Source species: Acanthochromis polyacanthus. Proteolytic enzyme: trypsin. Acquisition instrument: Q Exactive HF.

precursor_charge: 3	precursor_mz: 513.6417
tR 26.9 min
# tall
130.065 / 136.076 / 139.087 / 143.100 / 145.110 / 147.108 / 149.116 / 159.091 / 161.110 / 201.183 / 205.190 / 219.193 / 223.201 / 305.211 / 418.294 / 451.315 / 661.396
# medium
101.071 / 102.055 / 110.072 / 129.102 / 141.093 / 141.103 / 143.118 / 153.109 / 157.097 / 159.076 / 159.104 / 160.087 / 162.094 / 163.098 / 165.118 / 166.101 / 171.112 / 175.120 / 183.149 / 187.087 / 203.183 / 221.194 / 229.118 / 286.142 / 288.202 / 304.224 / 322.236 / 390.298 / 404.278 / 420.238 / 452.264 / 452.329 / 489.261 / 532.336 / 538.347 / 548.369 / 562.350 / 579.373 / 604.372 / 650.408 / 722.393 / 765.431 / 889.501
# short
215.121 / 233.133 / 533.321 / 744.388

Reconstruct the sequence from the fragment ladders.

The precursor is at m/z 513.6417, its charge is 3+, and its neutral mass is 1537.903 Da.

The y ladder begins at 19.018 (water plus a proton) and is read from the C-terminus:
y1 451.315: +432.297 = K(+304.21)
y2 579.373: +128.058 = Q
y3 650.408: +71.035 = A
y4 765.431: +115.023 = D
From the final y ion to the whole peptide (MH+): 773.48 = an open gap

b ions: N-terminus first, starting mass one proton (1.007):
b1 418.294: +417.287 = L/I with the terminal +304.21
b2 604.372: +186.078 = W
b3 661.396: +57.024 = G
b5 889.501: +228.105 = tentatively D + L/I, or E + V, or M + P, or N + N, order unknown
Whole peptide (MH+, less water) minus the last b ion: 631.40 = an open gap

Between the cleavages of b 661.396 and y 765.431, by the precursor mass: 113.09 = L/I

Peptide match (itraq8)-LWGLDAQK(itraq8); calc. mass 1537.908 Da. The masses do not tell L from I, so that choice is not read from the ladders.

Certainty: 99%
Explained peaks: {"y1": 451.315, "y2": 579.373, "y3": 650.408, "y4": 765.431, "b1": 418.294, "b2": 604.372, "b3": 661.396, "b5": 889.501, "y2-NH3": 562.350, "a1": 390.298, "imm. Q": 101.071, "imm. W": 159.091, "cleaved tag": 305.211}